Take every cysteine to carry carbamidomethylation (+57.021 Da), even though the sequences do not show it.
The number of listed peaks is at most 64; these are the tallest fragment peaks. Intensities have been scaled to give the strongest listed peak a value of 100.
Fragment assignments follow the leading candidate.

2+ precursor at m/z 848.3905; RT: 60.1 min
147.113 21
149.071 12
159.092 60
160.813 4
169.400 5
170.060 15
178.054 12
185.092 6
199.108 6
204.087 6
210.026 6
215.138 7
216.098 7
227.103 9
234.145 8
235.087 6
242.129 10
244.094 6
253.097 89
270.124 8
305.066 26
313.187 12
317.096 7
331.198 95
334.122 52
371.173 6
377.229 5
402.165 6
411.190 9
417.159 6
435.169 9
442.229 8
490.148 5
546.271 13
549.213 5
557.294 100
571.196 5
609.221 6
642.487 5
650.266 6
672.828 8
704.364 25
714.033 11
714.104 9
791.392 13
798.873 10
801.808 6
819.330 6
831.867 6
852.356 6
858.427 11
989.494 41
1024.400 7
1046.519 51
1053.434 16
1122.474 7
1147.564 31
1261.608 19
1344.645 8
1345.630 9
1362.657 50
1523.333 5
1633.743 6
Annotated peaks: {"147.113": "y1+ +K", "234.145": "y2+ +S", "331.198": "y3+ +P", "557.294": "y5+ +PE", "704.364": "y6+ +F", "791.392": "y7+ +S", "989.494": "y9+ +PT", "1046.519": "y10+ +G", "1147.564": "y11+ +T", "1261.608": "y12+ +N", "1362.657": "y13+ +T", "334.122": "b2+ +WM[Oxidation]", "435.169": "b3+ +T", "549.213": "b4+ +N", "650.266": "b5+ +T", "313.187": "y3-H2O+", "442.229": "y4-H2O+", "1344.645": "y13-H2O+", "1345.630": "y13-NH3+", "672.828": "y13-H2O++", "270.124": "b2-CH4SO+", "371.173": "b3-CH4SO+", "417.159": "b3-H2O+", "185.092": "int. PS", "199.108": "int. PT", "216.098": "int. TN", "227.103": "int. PE", "411.190": "int. PEPS", "159.092": "Imm-W"}
Peptide call: WM[Oxidation]TNTGPTSFPEPSK (99%)
Mods: oxidation on M2; Calculated mass: 1694.7610 Da; Error: +3.2 ppm; Share of listed intensity explained: 65%; Bonds covered: 11 of 14; From protein: Alpha-mannosidase (Man2b1, Q3TBM1); Protein positions: 971-985; Protein's organism: Mus musculus; Precursor neutral mass: 1694.766 Da; Residues whose order the peaks leave open: W1-M2, P7-T8, P11-E12

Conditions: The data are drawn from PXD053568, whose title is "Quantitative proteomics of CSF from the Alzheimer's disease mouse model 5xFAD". Organism(s): Mus musculus. Recorded for this sample: material: cerebrospinal fluid. The sample was digested using trypsin. Measured on Q Exactive HF (HCD).